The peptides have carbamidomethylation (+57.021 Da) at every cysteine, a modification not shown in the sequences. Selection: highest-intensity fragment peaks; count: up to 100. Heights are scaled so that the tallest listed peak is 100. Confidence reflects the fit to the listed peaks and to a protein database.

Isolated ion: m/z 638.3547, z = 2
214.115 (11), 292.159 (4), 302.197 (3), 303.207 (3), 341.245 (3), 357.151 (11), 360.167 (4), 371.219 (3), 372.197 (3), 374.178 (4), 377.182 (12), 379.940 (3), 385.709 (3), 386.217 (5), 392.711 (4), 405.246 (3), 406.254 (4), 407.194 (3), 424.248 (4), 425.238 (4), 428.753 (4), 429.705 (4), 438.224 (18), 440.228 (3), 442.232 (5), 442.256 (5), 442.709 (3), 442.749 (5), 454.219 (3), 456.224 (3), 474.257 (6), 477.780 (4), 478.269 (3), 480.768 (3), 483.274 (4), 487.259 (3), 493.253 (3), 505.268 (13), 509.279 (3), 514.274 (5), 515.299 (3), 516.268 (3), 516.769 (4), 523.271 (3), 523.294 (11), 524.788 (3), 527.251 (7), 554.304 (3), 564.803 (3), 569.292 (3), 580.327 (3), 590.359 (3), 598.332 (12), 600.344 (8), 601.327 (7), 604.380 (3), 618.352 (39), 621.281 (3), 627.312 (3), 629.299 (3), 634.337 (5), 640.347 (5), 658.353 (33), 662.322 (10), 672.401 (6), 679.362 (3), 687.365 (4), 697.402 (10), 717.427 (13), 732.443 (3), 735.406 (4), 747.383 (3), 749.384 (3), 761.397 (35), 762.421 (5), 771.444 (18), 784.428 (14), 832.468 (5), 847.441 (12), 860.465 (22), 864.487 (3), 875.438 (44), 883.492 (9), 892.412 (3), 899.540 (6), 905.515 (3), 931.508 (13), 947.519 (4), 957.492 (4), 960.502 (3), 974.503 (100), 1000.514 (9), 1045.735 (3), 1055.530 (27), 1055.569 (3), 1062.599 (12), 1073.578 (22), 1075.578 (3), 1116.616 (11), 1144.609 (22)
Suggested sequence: NVYKLPCVVAI [almost certain]
Explained intensity: 52% | Backbone bonds with an ion: 8 of 10 | Precursor neutral mass: 1274.695 Da | Order not shown by the fragments: N1-V2, P6-C7
Annotated peaks: 658.35 y6 | 771.44 y7 | 899.54 y8 | 1062.60 y9 | 214.12 b2 | 377.18 b3 | 505.27 b4 | 618.35 b5 | 875.44 b7 | 438.22 b7^2 | 974.50 b8 | 1073.58 b9 | 1144.61 b10 | 523.29 y9-NH3^2 | 487.26 b4-H2O | 600.34 b5-H2O | 601.33 b5-NH3 | 697.40 b6-H2O | 429.71 b7-NH3^2 | 957.49 b8-NH3 | 1055.57 b9-H2O | 590.36 a5 | 847.44 a7 | 1116.62 a10 | 405.25 internal YKL | 456.22 internal PCVV

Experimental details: Peptides were produced with trypsin as the protease.